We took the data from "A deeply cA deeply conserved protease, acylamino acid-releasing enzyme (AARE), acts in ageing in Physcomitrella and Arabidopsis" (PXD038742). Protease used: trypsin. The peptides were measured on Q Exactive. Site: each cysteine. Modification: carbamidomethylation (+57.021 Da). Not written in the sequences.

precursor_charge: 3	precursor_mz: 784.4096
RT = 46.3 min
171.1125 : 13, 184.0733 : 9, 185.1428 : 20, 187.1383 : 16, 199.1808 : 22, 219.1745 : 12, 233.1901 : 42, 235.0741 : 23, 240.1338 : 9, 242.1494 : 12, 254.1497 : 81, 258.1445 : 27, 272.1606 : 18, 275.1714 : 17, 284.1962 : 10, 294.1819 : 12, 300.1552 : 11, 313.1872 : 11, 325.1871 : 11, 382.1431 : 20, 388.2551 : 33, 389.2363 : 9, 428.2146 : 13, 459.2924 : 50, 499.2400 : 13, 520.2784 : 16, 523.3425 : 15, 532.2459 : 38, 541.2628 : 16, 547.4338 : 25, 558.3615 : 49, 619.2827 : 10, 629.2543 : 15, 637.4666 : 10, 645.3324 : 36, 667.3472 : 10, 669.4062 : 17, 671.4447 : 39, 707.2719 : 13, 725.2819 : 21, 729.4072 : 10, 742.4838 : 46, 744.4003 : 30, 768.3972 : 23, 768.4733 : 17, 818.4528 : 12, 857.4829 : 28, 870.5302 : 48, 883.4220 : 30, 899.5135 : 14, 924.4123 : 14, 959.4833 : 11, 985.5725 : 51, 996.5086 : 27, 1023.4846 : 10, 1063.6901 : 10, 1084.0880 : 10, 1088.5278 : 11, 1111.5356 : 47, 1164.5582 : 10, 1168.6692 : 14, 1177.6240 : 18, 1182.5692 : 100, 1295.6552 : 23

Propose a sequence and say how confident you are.
M(+15.99)SFDEVKAVETLDQAIVALQK
Probability correct: 99%
Other possibilities: none in contention

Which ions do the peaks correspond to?
235.0741 b2+, 258.1445 y2-NH3+, 275.1714 y2+, 284.1962 internal-AIV, 300.1552 internal-AVE, 313.1872 internal-QAI, 382.1431 b3+, 388.2551 y3+, 428.2146 internal-LDQA, 459.2924 y4+, 558.3615 y5+, 671.4447 y6+, 707.2719 b6-H2O+, 725.2819 b6+, 742.4838 y7+, 924.4123 b8+, 959.4833 b9-CH4SO+, 985.5725 y9+, 1023.4846 b9+, 1088.5278 b10-CH4SO+

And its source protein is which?
CREG-like beta-barrel domain-containing protein (LOC112272674, A0A2K1IXC8, Physcomitrium patens), residues 374 to 394.

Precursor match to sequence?
Using the theoretical m/z of 784.4103, one obtains an error of -0.9 ppm.